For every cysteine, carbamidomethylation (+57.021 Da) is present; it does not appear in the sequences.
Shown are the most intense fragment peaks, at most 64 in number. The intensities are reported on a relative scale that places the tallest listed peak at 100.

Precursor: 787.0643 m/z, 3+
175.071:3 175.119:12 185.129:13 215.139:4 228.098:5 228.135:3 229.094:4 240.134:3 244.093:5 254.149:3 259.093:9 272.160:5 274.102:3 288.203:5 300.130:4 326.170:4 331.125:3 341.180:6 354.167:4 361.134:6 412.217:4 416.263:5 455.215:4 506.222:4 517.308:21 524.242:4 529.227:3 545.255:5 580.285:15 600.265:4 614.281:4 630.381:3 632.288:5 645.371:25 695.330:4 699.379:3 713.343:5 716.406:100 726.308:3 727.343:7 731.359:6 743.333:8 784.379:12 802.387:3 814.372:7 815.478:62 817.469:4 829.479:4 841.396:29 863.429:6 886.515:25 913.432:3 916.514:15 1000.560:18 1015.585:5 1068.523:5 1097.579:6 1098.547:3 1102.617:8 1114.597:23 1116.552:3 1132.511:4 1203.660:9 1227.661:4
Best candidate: ALSSADSVASDQLNNAVAQTQLR
Chance of being right: 99%
Modified residues: none | Bonds covered: 17 of 22 | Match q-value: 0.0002 | Protein match: t-SNARE coiled-coil homology domain-containing protein (BJF96_g2579, A0A2J8F7I4) | Residues: 102-124
Labelled peaks: 175.119 [y1], 288.203 [y2], 416.263 [y3], 517.308 [y4], 645.371 [y5], 716.406 [y6], 815.478 [y7], 886.515 [y8], 1000.560 [y9], 1114.597 [y10], 1227.661 [y11], 185.129 [b2], 272.160 [b3], 545.255 [b6], 632.288 [b7], 731.359 [b8], 802.387 [b9], 1132.511 [b12], 699.379 [y6-NH3], 1097.579 [y10-NH3], 254.149 [b3-H2O], 341.180 [b4-H2O], 412.217 [b5-H2O], 614.281 [b7-H2O], 713.343 [b8-H2O], 784.379 [b9-H2O], 175.071 [int(SS)], 228.135 [int(LN)], 229.094 [int(NN)], 244.093 [int(DQ)], 274.102 [int(SAD)], 300.130 [int(NNA)], 331.125 [int(SDQ)], 361.134 [int(SSAD)]

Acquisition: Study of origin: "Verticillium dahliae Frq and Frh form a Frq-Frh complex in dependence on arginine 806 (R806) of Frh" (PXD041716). Sample source (organism): Verticillium dahliae JR2. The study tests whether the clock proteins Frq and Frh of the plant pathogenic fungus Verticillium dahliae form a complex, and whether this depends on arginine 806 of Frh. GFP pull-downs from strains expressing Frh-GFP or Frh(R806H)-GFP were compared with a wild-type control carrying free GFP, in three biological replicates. Recorded for this sample: strain: JR2; material: mycelium; medium: simulated xylem medium; time: 2 days; extract: GFP pull-down eluate. The proteins had been digested by trypsin. MS/MS acquired on Q Exactive HF. The peak lists were processed by MaxQuant, which moves fragments of known charge to their 1+ m/z.